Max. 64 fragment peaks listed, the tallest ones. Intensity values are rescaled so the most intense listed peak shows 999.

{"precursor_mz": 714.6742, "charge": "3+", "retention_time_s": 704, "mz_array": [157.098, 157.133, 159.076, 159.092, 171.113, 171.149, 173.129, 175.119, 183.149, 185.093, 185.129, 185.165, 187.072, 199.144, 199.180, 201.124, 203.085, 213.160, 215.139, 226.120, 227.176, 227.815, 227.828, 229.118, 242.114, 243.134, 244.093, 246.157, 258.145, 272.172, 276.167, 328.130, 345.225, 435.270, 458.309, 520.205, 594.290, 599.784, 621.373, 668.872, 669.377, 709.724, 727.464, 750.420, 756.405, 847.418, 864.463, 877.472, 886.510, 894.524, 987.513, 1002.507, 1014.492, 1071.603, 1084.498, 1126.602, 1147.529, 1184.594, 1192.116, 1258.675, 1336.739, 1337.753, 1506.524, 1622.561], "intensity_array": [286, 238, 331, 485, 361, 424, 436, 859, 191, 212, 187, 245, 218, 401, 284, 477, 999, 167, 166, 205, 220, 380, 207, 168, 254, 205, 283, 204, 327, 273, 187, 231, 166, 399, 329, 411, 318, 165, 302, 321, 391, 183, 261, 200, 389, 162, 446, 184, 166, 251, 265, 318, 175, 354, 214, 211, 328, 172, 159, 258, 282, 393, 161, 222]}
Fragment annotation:
- 159.08: a2
- 175.12: y1
- 187.07: b2
- 246.16: y2
- 345.23: y3
- 458.31: y4
- 621.37: y5
- 750.42: y6
- 864.46: y7
- 1147.53: b11
Call: DATQIHGGYGFMNEYLVAR (0.99)
Modified residues: none
Theoretical neutral mass: 2141.0000 Da
Backbone bonds with an ion: 9 of 18
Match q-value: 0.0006
Residues whose order the peaks leave open: D1-A2, T3-F11

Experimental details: Bacterial colonies isolated from retail chicken meat, screened with a chromogenic hippuricase assay for Campylobacter jejuni, were analysed by shotgun proteomics to verify species identity. Isolates with both positive and negative enzymatic results were included. Recorded for this sample: material: bacterial colonies isolated from retail chicken meat; medium: selective agar, microaerobic, 37 °C; extract: whole-cell lysate, in-gel trypsin digest. Enzyme: trypsin. Analysis was carried out on Orbitrap Exploris 240.